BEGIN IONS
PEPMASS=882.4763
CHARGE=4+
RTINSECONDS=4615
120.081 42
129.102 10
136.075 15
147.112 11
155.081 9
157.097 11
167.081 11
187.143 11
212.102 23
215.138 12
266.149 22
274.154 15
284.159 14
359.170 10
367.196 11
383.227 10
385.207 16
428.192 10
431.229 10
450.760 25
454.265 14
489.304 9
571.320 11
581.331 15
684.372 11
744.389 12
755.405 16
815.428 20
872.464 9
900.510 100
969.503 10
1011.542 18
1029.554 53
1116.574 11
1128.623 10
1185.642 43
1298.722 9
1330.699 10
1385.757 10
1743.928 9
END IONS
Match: LTPSVTPVYAPGFPSVVAPNFSLGVEPNSLQTLK, highly likely, 90%
Modifications: none
Molecular formula: C164H256N38O48
Theoretical neutral mass: 3525.8759 Da
Mass error: +0.0 ppm
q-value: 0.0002
Protein match: Dystonin (Dst, Q91ZU6)
Measured neutral mass: 3525.876 Da
Peaks accounted for: Imm-F (120.081); y1-H2O (129.102); Imm-Y (136.075); y1 (147.112); int PG (155.081); int GV (157.097); a2 (187.143); int PN (212.102); b2 (215.138); int PSV-H2O (266.149); int PSV (284.159); int PNF (359.170); int PSVV (383.227); int TPSV (385.207); int PVYA (431.229); y8²⁺ (450.760); int PSVVA (454.265); y4 (489.304); b6-H2O (581.331); y13-H2O²⁺ (684.372); y15-NH3²⁺ (815.428); y16²⁺ (872.464); y8 (900.510); b10-H2O (1011.542); b10 (1029.554); y10 (1128.623); y11 (1185.642); y12 (1298.722); b13 (1330.699); y13 (1385.757); y16 (1743.928)

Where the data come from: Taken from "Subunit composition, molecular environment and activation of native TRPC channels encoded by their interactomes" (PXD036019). The study covers Mus musculus and Rattus norvegicus. Sample conditions: material: brain plasma membrane-enriched fraction; genotype: TRPC1 knockout; treatment: affinity purification with anti-TRPC1 antibodies (1A+1B); extract: solubilised in ComplexioLyte CL-91. The protease here was trypsin.